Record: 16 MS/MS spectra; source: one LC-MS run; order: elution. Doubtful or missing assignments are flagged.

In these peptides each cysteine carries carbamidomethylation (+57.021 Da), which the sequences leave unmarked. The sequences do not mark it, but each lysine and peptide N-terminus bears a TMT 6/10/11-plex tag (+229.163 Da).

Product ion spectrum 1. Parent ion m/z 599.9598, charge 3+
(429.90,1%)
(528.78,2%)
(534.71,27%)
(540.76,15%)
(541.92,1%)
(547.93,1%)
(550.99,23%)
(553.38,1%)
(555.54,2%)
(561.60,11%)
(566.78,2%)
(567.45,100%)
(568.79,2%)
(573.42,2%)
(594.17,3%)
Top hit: no peptide assigned

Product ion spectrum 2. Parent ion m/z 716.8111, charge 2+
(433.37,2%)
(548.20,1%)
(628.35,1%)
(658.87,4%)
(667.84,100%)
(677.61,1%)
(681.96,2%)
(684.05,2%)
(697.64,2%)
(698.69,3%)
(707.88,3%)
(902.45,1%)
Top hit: SSSVQS(+79.97)DEER (0.15); or SSS(+79.97)VQSDEER (0.10); or SS(+79.97)SVQSDEER (0.10); or S(+79.97)SSVQSDEER (0.10)
The site of the modification is ambiguous.
Assignments for the leading candidate: 433.37 y3, 548.20 y4, 667.84 precursor-H3PO4²⁺, 707.88 precursor-H2O²⁺, 902.45 b7-H3PO4

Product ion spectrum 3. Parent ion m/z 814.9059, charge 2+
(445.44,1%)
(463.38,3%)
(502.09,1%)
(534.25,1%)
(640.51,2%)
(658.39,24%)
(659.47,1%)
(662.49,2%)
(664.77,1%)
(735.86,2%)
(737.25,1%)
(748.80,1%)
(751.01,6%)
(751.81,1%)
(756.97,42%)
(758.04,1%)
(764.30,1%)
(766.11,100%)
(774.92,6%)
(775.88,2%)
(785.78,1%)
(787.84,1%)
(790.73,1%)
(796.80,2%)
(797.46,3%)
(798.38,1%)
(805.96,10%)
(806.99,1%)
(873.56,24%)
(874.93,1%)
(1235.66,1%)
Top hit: ASGGSS(+79.97)PNQASK (0.80); or ASGGS(+79.97)SPNQASK (0.20)
The site of the modification is ambiguous.
Assignments for the leading candidate: 463.38 y2, 658.39 b6-H3PO4, 659.47 b6-H3PO4 isotope, 662.49 y4, 766.11 precursor-H3PO4²⁺, 805.96 precursor-H2O²⁺, 873.56 y6

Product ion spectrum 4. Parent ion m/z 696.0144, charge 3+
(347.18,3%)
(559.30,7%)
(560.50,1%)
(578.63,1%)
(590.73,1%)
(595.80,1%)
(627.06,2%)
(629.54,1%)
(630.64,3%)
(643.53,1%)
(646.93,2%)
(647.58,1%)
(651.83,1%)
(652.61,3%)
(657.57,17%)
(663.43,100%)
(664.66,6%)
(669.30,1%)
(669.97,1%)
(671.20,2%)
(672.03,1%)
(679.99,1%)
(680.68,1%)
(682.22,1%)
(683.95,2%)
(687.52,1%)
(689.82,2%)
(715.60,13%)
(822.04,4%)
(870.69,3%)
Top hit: PLREPGSSHLGS(+79.97)PDTAR (0.55)
Assignments: 347.18 y3, 559.30 y5, 652.61 b10²⁺, 663.43 precursor-H3PO4³⁺, 715.60 b12-H3PO4²⁺, 870.69 b14²⁺

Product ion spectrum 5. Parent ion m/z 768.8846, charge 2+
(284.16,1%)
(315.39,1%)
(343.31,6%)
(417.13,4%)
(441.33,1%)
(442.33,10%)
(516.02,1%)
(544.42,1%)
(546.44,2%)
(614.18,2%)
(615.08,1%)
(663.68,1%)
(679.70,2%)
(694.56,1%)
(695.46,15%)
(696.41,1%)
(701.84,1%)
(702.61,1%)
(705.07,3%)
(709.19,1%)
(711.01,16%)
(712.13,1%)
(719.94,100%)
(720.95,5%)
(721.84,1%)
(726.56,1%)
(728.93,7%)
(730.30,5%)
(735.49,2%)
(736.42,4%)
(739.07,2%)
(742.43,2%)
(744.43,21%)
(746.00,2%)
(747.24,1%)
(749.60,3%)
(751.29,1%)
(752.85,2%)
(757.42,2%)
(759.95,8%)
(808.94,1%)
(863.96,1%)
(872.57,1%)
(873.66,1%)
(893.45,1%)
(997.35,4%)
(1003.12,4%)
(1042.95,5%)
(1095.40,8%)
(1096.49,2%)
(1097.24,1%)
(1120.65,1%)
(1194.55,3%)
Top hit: IVPSS(+79.97)PTEQGGR (0.55); or IVPS(+79.97)SPTEQGGR (0.10)
The site of the modification is ambiguous.
Assignments for the leading candidate: 343.31 b1, 417.13 y4, 442.33 b2, 695.46 b5-H3PO4, 696.41 b5-H3PO4 isotope, 719.94 precursor-H3PO4²⁺, 744.43 y7, 759.95 precursor-H2O²⁺, 1095.40 y10, 1194.55 y11

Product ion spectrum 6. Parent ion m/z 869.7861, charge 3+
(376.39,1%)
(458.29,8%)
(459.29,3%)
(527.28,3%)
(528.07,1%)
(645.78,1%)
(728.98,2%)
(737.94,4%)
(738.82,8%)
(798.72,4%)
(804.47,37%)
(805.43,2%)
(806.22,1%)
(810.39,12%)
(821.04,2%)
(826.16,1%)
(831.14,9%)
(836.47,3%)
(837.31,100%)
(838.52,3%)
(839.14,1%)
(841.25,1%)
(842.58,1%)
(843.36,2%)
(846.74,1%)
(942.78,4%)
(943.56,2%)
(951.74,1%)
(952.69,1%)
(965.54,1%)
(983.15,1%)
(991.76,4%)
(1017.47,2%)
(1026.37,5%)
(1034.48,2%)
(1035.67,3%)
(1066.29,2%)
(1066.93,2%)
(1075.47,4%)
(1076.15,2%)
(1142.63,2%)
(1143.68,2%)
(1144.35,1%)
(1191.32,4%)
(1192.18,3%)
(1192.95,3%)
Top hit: LDS(+79.97)PSRS(+79.97)PSKVEVTEK selected as M+1 (0.75); or LDS(+79.97)PS(+79.97)RSPSKVEVTEK selected as M+1 (0.05); or LDSPS(+79.97)RS(+79.97)PSKVEVTEK selected as M+1 (0.05)
The site of the modification is ambiguous.
Assignments for the leading candidate: 458.29 b2, 459.29 b2 isotope, 527.28 b3-H3PO4, 737.94 y9²⁺, 991.76 y13²⁺, 1026.37 y14-H3PO4²⁺, 1034.48 b7-H3PO4

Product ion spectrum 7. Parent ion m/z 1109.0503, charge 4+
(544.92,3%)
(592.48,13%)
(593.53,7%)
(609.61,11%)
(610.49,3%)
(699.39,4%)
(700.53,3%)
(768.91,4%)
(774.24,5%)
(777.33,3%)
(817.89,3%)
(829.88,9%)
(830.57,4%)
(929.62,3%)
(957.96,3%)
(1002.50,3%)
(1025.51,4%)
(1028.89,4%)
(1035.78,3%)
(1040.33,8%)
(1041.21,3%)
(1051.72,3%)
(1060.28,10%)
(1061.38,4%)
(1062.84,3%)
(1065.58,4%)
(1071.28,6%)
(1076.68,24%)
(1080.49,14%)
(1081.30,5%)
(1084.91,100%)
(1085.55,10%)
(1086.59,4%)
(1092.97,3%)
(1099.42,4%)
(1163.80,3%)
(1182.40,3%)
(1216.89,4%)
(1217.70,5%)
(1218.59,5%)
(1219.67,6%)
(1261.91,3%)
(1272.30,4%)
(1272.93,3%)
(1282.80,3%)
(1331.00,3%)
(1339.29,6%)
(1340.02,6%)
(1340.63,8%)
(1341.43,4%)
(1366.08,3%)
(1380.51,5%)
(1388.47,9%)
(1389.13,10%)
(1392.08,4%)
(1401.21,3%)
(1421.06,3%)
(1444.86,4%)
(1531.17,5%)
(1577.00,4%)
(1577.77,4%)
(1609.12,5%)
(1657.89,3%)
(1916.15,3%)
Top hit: KANSTQEPSQQPASSGAS(+79.97)PLSASEGPESPGSSRPSVAGLR selected as M+1 (0.35); or KANSTQEPSQQPASSGASPLS(+79.97)ASEGPESPGSSRPSVAGLR selected as M+1 (0.15); or KANSTQEPSQQPASSGASPLSAS(+79.97)EGPESPGSSRPSVAGLR selected as M+1 (0.15); or KANSTQEPSQQPASSGASPLSASEGPES(+79.97)PGSSRPSVAGLR selected as M+1 (0.10)
The site of the modification is ambiguous.
Assignments for the leading candidate: 544.92 b6²⁺, 592.48 y12²⁺, 609.61 b7²⁺, 699.39 y7, 829.88 b11²⁺, 1217.70 b7, 1339.29 y29-H3PO4²⁺, 1388.47 y29²⁺, 1657.89 b11, 1916.15 b34²⁺

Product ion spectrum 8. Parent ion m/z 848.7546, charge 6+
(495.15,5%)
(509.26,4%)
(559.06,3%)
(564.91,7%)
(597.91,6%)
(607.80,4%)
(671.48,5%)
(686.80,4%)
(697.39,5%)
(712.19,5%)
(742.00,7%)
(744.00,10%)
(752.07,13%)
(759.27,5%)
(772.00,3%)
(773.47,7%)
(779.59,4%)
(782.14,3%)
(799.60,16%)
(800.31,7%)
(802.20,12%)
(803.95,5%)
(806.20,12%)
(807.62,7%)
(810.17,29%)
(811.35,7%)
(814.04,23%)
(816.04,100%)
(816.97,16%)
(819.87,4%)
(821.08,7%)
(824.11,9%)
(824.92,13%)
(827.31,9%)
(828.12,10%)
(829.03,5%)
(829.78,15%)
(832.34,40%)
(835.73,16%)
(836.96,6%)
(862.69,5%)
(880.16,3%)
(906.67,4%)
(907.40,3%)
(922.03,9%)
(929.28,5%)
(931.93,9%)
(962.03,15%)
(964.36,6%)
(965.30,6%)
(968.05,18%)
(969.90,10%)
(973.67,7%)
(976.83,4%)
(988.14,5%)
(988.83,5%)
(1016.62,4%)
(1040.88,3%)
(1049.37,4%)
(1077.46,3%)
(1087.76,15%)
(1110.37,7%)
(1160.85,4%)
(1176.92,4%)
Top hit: PLHYASTM(+15.99)TTRVCIYLSIGSYVCGFLNASINTGNTFSLFFCR selected as M+3 (0.20); or EVEELEQLTQQLMQDM(+15.99)EHPQRQSVAVNESCGKCNQPLAR selected as M+3 (0.10); or EVEELEQLTQQLM(+15.99)QDMEHPQRQSVAVNESCGKCNQPLAR selected as M+3 (0.10)
Assignments for the leading candidate: 832.34 y14²⁺, 1077.46 y8

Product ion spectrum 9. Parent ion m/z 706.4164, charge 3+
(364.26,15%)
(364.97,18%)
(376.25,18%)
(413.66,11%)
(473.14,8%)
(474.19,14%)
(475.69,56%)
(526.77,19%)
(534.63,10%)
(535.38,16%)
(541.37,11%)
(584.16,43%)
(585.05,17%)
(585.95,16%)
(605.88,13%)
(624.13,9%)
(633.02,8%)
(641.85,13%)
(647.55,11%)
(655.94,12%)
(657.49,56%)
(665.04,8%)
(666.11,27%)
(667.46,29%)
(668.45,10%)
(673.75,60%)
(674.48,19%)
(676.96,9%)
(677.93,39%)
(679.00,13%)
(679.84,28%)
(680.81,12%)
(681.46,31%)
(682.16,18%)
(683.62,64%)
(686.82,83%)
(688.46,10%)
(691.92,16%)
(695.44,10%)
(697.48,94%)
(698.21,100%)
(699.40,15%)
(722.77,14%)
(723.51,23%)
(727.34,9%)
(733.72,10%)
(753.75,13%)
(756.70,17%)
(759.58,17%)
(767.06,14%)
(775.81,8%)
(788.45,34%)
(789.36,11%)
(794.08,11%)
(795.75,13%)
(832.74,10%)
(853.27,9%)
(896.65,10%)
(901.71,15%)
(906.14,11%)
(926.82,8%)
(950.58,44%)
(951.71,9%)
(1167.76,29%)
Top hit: SNS(+79.97)LKVPPPPVSK (0.65); or S(+79.97)NSLKVPPPPVSK (0.30)
The site of the modification is ambiguous.
Assignments for the leading candidate: 376.25 y1, 475.69 y7²⁺, 584.16 b7-H3PO4²⁺ or b6²⁺, 633.02 b7²⁺, 673.75 precursor-H3PO4³⁺, 681.46 b8²⁺, 756.70 y5, 950.58 y7, 951.71 y7 isotope, 1167.76 b6

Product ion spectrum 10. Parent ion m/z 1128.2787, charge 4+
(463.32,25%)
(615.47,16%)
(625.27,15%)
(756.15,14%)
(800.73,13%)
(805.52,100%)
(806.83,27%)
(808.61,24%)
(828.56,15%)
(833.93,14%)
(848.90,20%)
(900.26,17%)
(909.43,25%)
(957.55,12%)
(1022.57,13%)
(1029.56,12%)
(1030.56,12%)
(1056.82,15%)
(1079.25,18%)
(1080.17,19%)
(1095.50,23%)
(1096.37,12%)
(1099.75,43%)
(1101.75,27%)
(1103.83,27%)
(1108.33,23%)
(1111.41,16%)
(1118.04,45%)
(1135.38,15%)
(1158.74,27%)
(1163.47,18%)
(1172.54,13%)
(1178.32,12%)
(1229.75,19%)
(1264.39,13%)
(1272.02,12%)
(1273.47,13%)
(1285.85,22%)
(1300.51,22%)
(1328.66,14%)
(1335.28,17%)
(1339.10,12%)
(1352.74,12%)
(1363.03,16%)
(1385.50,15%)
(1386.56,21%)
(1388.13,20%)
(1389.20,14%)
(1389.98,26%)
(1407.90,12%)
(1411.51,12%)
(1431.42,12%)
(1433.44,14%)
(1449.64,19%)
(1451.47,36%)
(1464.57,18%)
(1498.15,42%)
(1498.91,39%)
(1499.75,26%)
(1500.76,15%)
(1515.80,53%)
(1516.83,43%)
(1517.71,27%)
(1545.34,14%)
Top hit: NIQQDNSEAGTQPQVQTDGQQTSQSPPS(+79.97)PELTSEESK selected as M+1 (0.85); or NIQQDNSEAGTQPQVQTDGQQTSQS(+79.97)PPSPELTSEESK selected as M+1 (0.05)
The site of the modification is ambiguous.
Elemental formula: C176[13C]8H297N50[15N]2O77P
Assignments for the leading candidate: 463.32 y2, 805.52 y12²⁺, 808.61 y5, 828.56 b5, 909.43 y6, 1022.57 y7, 1029.56 b7, 1103.83 precursor-H3PO4⁴⁺, 1135.38 y18²⁺, 1158.74 b8, 1229.75 b9, 1272.02 y21²⁺, 1385.50 y23²⁺, 1449.64 y24²⁺, 1498.15 y25²⁺, 1515.80 b12, 1516.83 b12 isotope

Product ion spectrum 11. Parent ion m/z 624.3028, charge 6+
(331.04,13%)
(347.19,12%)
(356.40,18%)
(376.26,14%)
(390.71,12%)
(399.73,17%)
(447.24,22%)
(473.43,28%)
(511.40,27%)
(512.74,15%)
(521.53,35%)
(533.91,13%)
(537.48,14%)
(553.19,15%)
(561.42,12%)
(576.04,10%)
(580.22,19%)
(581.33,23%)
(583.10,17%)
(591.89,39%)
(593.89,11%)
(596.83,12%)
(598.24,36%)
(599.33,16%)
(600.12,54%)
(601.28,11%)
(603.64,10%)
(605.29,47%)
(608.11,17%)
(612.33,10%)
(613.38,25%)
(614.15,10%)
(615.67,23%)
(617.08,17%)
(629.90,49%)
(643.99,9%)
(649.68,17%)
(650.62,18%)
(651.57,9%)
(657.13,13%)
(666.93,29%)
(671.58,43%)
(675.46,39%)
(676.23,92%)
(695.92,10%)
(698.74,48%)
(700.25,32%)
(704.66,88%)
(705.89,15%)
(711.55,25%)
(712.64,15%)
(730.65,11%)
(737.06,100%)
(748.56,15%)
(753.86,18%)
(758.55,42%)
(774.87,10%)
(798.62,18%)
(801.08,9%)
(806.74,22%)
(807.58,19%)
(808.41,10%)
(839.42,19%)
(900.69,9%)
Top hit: none found

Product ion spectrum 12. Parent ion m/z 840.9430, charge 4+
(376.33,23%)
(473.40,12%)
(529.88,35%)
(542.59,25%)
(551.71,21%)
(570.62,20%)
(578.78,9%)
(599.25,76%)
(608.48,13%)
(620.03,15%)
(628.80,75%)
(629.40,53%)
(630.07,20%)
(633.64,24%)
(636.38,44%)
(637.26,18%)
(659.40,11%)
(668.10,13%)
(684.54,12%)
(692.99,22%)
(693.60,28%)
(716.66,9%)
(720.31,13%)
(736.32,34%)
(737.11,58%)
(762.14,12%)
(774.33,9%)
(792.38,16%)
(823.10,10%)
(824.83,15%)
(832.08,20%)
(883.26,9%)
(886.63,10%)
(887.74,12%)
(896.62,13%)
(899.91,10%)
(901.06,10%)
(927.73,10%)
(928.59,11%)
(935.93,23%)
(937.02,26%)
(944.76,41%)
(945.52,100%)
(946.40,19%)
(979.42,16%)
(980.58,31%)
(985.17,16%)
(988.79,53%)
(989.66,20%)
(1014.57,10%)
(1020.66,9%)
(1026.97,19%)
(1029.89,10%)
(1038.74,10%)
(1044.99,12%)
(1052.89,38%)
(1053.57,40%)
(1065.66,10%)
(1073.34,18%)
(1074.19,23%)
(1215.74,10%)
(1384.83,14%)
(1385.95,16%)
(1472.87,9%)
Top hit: ETEALLQSIGISPEPPLVPTPM(+15.99)SPS(+79.97)SK selected as M+1 (0.40); or ETEALLQSIGISPEPPLVPTPM(+15.99)SPSS(+79.97)K selected as M+1 (0.40); or ETEALLQSIGISPEPPLVPTPM(+15.99)S(+79.97)PSSK selected as M+1 (0.15)
The site of the modification is ambiguous.
Assignments for the leading candidate: 376.33 y1, 529.88 y7²⁺, 628.80 y9²⁺, 629.40 y4-H3PO4 or y10-H3PO4²⁺, 636.38 b10²⁺, 823.10 y13-H2O²⁺, 832.08 y13²⁺, 886.63 b6, 896.62 y14²⁺, 944.76 y15²⁺, 988.79 y16²⁺, 1014.57 b7, 1044.99 y17²⁺, 1052.89 b18²⁺, 1384.83 b11

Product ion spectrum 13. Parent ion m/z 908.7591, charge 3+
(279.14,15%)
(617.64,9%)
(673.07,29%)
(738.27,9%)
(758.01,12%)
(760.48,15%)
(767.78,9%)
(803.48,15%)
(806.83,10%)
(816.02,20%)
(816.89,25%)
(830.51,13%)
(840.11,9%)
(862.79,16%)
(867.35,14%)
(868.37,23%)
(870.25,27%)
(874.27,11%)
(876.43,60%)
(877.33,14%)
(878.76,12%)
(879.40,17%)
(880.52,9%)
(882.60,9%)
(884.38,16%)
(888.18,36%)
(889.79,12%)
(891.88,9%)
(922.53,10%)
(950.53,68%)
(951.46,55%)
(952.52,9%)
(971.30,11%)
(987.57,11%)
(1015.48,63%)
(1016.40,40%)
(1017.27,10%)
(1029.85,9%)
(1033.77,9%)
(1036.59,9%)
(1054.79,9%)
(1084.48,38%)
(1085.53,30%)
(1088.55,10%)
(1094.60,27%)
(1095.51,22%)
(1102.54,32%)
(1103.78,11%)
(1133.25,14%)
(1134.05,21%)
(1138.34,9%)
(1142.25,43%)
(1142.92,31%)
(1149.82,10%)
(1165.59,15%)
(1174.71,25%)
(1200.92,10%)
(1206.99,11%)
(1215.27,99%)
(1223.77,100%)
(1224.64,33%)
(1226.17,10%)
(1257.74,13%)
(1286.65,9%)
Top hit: LQS(+79.97)TEFSPSGSEAGSPGLQIYPY (0.65); or LQST(+79.97)EFSPSGSEAGSPGLQIYPY (0.25)
The site of the modification is ambiguous.
Assignments for the leading candidate: 279.14 y2, 816.02 b13²⁺, 868.37 b5, 876.43 precursor-H3PO4³⁺, 888.18 b15²⁺, 950.53 y8, 1015.48 b6, 1016.40 b6 isotope, 1036.59 b19-H3PO4²⁺, 1084.48 b7-H2O, 1094.60 y10, 1095.51 y10 isotope, 1102.54 b7, 1133.25 b20-H2O²⁺, 1142.25 b20²⁺, 1165.59 y11, 1174.71 b21-H3PO4²⁺, 1223.77 b21²⁺, 1286.65 b9

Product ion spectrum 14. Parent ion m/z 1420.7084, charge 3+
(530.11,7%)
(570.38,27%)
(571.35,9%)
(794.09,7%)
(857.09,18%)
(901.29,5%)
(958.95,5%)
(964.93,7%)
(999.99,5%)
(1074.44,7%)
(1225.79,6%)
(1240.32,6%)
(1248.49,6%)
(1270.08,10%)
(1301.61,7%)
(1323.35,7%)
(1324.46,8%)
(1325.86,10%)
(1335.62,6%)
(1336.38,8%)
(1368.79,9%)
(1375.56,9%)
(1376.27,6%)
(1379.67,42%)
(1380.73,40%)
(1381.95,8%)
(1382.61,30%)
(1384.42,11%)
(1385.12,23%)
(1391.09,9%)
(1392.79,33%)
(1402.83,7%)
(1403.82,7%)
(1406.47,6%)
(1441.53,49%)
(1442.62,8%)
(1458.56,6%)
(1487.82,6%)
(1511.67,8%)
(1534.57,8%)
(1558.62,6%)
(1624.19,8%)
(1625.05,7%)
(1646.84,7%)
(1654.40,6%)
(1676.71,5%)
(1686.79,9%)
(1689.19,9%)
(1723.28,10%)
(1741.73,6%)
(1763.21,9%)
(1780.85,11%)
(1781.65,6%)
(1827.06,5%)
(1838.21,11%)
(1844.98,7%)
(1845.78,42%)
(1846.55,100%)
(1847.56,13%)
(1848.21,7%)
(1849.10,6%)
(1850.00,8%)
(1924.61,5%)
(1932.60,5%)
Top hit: SQQQKPEEEAVSSSQS(+79.97)PTATEIPGPLGSGLMPPLPF (0.50); or SQQQKPEEEAVSSS(+79.97)QSPTATEIPGPLGSGLMPPLPF (0.10); or SQQQKPEEEAVSS(+79.97)SQSPTATEIPGPLGSGLMPPLPF (0.10); or SQQQKPEEEAVS(+79.97)SSQSPTATEIPGPLGSGLMPPLPF (0.05)
The site of the modification is ambiguous.
Assignments for the leading candidate: 530.11 b5²⁺, 570.38 y5, 571.35 y5 isotope, 857.09 b11²⁺, 1225.79 y12, 1270.08 b19²⁺, 1335.62 b21-H3PO4²⁺, 1379.67 y14, 1380.73 y14 isotope, 1385.12 b21²⁺, 1441.53 b22²⁺, 1686.79 b28-H2O²⁺ or b28-NH3²⁺, 1780.85 y32²⁺ or b30²⁺, 1845.78 b32-H3PO4²⁺ or b31²⁺

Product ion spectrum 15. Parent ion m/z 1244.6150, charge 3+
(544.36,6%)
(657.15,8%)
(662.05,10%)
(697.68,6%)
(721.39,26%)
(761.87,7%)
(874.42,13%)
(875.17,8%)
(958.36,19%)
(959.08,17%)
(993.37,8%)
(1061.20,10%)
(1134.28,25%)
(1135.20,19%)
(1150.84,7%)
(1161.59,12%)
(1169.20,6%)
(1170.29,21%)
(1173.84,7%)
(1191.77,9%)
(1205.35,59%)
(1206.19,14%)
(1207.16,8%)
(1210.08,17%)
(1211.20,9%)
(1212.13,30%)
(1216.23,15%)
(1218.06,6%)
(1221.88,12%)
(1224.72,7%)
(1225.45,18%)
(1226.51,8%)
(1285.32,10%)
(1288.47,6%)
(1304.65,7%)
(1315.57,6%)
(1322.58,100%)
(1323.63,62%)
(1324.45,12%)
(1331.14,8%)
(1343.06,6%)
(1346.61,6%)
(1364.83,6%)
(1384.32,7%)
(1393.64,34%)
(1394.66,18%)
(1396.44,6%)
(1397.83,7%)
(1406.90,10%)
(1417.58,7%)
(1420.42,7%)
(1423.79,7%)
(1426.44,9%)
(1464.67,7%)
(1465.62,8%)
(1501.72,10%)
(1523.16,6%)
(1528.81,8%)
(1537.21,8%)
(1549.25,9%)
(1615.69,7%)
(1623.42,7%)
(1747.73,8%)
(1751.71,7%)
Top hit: GAS(+79.97)PVPESSLTADLLSVDAFAAPSPASTAS(+79.97)PAK selected as M+1 (0.60); or GAS(+79.97)PVPESSLTADLLSVDAFAAPSPAS(+79.97)TASPAK selected as M+1 (0.10); or GAS(+79.97)PVPESSLTADLLSVDAFAAPSPAST(+79.97)ASPAK selected as M+1 (0.05); or GAS(+79.97)PVPESSLTADLLSVDAFAAPS(+79.97)PASTASPAK selected as M+1 (0.05)
The site of the modification is ambiguous.
Assignments for the leading candidate: 544.36 y3, 662.05 y11²⁺, 721.39 b5, 874.42 b15²⁺, 958.36 b17-H2O²⁺, 1134.28 b20²⁺, 1205.35 b22²⁺, 1224.72 y11-H3PO4, 1225.45 y10, 1226.51 y10 isotope, 1304.65 y11-H2O, 1322.58 y11, 1323.63 y11 isotope, 1393.64 y12, 1394.66 y12 isotope, 1423.79 b13-H3PO4, 1426.44 b28-H3PO4²⁺, 1464.67 y13, 1501.72 b29-H2O²⁺, 1747.73 b15

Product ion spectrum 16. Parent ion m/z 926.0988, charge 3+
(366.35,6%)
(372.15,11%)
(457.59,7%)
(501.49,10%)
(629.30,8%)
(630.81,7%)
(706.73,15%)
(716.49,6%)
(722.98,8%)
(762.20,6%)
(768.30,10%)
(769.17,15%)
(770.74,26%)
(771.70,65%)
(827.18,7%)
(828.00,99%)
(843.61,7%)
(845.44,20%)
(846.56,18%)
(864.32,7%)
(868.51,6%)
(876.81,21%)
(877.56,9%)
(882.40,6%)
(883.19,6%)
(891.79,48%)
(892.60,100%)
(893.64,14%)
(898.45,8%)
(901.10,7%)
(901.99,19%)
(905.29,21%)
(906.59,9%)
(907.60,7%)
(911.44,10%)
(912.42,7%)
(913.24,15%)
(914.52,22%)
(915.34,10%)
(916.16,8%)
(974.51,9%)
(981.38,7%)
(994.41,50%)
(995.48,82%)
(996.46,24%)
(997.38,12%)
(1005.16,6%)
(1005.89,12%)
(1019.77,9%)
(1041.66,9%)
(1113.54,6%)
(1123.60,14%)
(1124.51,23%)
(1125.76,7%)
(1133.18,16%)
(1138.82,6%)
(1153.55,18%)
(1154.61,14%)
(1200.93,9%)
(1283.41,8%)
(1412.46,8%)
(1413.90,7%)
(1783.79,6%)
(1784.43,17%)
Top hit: ASSPPY(+79.97)GALEEELEPEPSAFSFL (0.65); or ASS(+79.97)PPYGALEEELEPEPSAFSFL (0.20)
The site of the modification is ambiguous.
Assignments for the leading candidate: 366.35 y3, 706.73 b11²⁺, 768.30 y7, 770.74 b12²⁺, 891.79 b14²⁺, 994.41 y9, 1005.16 b16²⁺, 1123.60 y10, 1153.55 b9, 1154.61 b9 isotope

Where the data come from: This one is from Mus musculus. Recorded for this sample: material: striatum; treatment: L-DOPA; extract: phosphopeptide enrichment (Fe-NTA). Protein digestion was performed with trypsin. Setup: Orbitrap Fusion, CID. Fragment m/z values are accurate only to about 0.5.